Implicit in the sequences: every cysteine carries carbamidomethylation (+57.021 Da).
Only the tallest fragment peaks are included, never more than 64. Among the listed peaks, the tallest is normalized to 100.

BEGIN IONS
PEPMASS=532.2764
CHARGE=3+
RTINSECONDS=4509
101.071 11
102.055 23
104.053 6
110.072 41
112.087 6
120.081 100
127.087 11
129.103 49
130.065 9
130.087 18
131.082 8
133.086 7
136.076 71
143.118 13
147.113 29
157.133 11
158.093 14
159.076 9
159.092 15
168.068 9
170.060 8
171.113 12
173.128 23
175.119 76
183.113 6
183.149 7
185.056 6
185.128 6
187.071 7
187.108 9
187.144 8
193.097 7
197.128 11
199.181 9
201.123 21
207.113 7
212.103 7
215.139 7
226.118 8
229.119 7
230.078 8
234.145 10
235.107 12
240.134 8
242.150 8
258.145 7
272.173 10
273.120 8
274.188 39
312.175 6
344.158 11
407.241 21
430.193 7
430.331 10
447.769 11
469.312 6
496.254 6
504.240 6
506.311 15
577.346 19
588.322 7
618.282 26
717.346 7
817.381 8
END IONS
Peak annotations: 175.12: y1 | 274.19: y2 | 504.24: y4 | 618.28: y5 | 717.35: y6 | 407.24: b3 | 506.31: b4 | 577.35: b5 | 158.09: y1-NH3 | 129.10: a1 | 240.13: int. AVS-H2O | 258.15: int. AVS | 110.07: immonium H | 112.09: immonium R-NH3
Potential peptides:
#1 (+43.01)-LLHVAVSDVNDDVR	99%
Formula: C67H111N21O24 | Precursor error: -2.3 ppm | Source protein: 26S proteasome non-ATPase regulatory subunit 1 (PSMD1, Q99460) | Residues: 602-615 | Protein's organism: Homo sapiens | Residues the ladder does not order: L1-H3, V6-D8

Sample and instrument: The sample analysed here came from Homo sapiens. Experimental condition: material: liver tissue; method: LC-MS/MS, Q Exactive HF. The digestion used trypsin. MS2 fragmentation method: HCD.